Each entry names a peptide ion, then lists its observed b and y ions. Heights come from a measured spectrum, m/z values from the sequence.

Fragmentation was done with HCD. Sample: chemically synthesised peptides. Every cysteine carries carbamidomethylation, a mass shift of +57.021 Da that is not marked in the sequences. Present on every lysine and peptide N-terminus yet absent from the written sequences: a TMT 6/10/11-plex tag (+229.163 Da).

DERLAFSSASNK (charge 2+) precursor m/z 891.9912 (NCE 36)
345.197 / 6 [b1]
376.276 / 19 [y1]
490.319 / 2 [y2]
577.351 / 5 [y3]
630.341 / 6 [b3]
655.375 / 12 [y10++]
719.896 / 100 [y11++]
735.420 / 6 [y5]
743.425 / 2 [b4]
822.452 / 6 [y6]
969.520 / 5 [y7]
1040.557 / 6 [y8]
1135.594 / 3 [b8]
1153.641 / 7 [y9]
1206.632 / 2 [b9]
1407.707 / 4 [b11]
1438.785 / 2 [y11]

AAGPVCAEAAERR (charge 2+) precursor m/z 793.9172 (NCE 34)
175.119 / 100 [y1]
301.207 / 19 [b1]
331.220 / 24 [y2]
372.244 / 17 [b2]
429.266 / 13 [b3]
579.788 / 5 [y10++]
602.337 / 11 [y5]
608.299 / 3 [y11++]
625.387 / 7 [b5]
643.817 / 8 [y12++]
706.861 / 31 [b12++]
856.455 / 3 [b7]
985.497 / 12 [b8]
1056.535 / 5 [b9]
1127.572 / 3 [b10]
1158.568 / 5 [y10]
1215.590 / 4 [y11]
1256.614 / 10 [b11]
1412.715 / 20 [b12]

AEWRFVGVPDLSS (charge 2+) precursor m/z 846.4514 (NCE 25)
193.082 / 2 [y2]
301.207 / 4 [b1]
306.166 / 2 [y3]
430.250 / 11 [b2]
509.787 / 3 [b6++]
518.246 / 35 [y5]
538.298 / 2 [b7++]
587.832 / 22 [b8++]
616.329 / 1 [b3]
617.314 / 1 [y6]
636.359 / 3 [b9++]
674.336 / 2 [y7]
693.872 / 100 [b10++]
750.414 / 37 [b11++]
772.430 / 2 [b4]
793.930 / 34 [b12++]
919.499 / 1 [b5]
920.472 / 1 [y9]
1018.567 / 3 [b6]
1075.589 / 1 [b7]
1076.573 / 1 [y10]
1174.657 / 16 [b8]
1262.653 / 4 [y11]
1391.695 / 1 [y12]

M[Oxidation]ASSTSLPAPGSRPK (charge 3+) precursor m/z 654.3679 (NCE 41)
315.218 / 4 [y3++]
358.734 / 1 [y4++]
376.276 / 8 [y1]
377.206 / 7 [b1]
435.772 / 25 [y6++]
448.243 / 5 [b2]
473.328 / 61 [y2]
519.817 / 58 [y8++]
535.275 / 6 [b3]
576.359 / 8 [y9++]
619.875 / 10 [y10++]
622.307 / 5 [b4]
629.430 / 1 [y3]
670.398 / 7 [y11++]
713.914 / 11 [y12++]
723.354 / 5 [b5]
757.430 / 12 [y13++]
773.483 / 5 [y5]
792.949 / 12 [y14++]
810.386 / 11 [b6]
923.471 / 5 [b7]
941.573 / 14 [y7]
1038.626 / 100 [y8]
1151.710 / 6 [y9]
1238.742 / 8 [y10]
1339.790 / 4 [y11]
1513.854 / 2 [y13]
1585.821 / 7 [b14]

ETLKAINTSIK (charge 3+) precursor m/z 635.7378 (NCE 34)
359.213 / 25 [b1]
376.276 / 38 [y1]
465.805 / 38 [b4++]
489.360 / 25 [y2]
501.323 / 62 [b5++]
557.865 / 100 [b6++]
576.392 / 25 [y3]
614.887 / 62 [b7++]
665.411 / 25 [b8++]
666.934 / 12 [y8++]
677.440 / 25 [y4]
708.927 / 38 [b9++]
723.476 / 12 [y9++]
765.469 / 12 [b10++]
774.000 / 25 [y10++]
791.482 / 50 [y5]

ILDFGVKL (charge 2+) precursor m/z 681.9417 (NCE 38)
343.254 / 69 [b1]
456.338 / 26 [b2]
489.360 / 39 [y2]
571.365 / 100 [b3]
588.428 / 8 [y3]
616.394 / 34 [b7++]
645.450 / 28 [y4]
718.434 / 14 [b4]
775.455 / 20 [b5]
792.518 / 69 [y5]
874.524 / 20 [b6]
907.545 / 31 [y6]
1020.629 / 43 [y7]

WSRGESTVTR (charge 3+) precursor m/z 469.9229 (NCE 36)
175.119 / 100 [y1]
276.167 / 14 [y2]
330.195 / 15 [b3++]
358.706 / 2 [b4++]
375.235 / 17 [y3]
416.250 / 11 [b1]
423.227 / 15 [b5++]
453.244 / 8 [y8++]
466.743 / 8 [b6++]
476.283 / 20 [y4]
496.760 / 9 [y9++]
503.282 / 32 [b2]
517.267 / 34 [b7++]
563.315 / 44 [y5]
566.801 / 26 [b8++]
617.325 / 27 [b9++]
692.357 / 8 [y6]
749.379 / 29 [y7]
1033.526 / 6 [b7]

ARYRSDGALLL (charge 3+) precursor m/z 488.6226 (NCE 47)
132.102 / 37 [y1]
229.158 / 6 [b2++]
245.186 / 9 [y2]
301.207 / 8 [b1]
310.690 / 1 [b3++]
388.740 / 14 [b4++]
432.256 / 17 [b5++]
457.308 / 4 [b2]
489.770 / 92 [b6++]
504.280 / 14 [y9++]
518.280 / 100 [b7++]
553.799 / 29 [b8++]
610.341 / 1 [b9++]
620.372 / 4 [b3]
1035.553 / 4 [b7]
1106.590 / 1 [b8]

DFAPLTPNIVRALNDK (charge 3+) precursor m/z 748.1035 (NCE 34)
345.197 / 50 [b1]
376.276 / 100 [y1]
563.303 / 100 [b3]
840.504 / 50 [y13++]

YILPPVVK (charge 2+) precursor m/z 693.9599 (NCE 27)
376.276 / 15 [y1]
384.763 / 9 [y5++]
393.234 / 21 [b1]
475.344 / 4 [y2]
506.318 / 33 [b2]
619.402 / 100 [b3]
671.465 / 9 [y4]
716.454 / 3 [b4]
768.518 / 98 [y5]
881.602 / 17 [y6]
994.686 / 7 [y7]
1011.644 / 3 [b7]

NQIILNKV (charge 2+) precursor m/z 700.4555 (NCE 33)
344.213 / 57 [b1]
472.272 / 77 [b2]
475.344 / 29 [y2]
585.356 / 100 [b3]
589.387 / 61 [y3]
641.916 / 91 [b7++]
698.440 / 81 [b4]
702.471 / 82 [y4]
811.524 / 44 [b5]
815.555 / 88 [y5]
925.567 / 14 [b6]
928.639 / 46 [y6]
1056.698 / 32 [y7]

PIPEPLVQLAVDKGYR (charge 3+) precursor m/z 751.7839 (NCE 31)
175.119 / 2 [y1]
376.734 / 18 [y4++]
440.307 / 11 [b2]
639.872 / 2 [y9++]
666.402 / 7 [b4]
689.406 / 1 [y10++]
752.462 / 100 [y4]
794.475 / 8 [y12++]
867.489 / 1 [y5]
876.539 / 4 [b6]
907.522 / 22 [y14++]
930.074 / 1 [b13++]
964.064 / 1 [y15++]
966.557 / 2 [y6]
975.608 / 3 [b7]
1037.594 / 4 [y7]
1040.116 / 4 [b15++]
1103.666 / 1 [b8]
1150.678 / 2 [y8]
1278.737 / 2 [y9]
1377.805 / 1 [y10]
1501.883 / 5 [b12]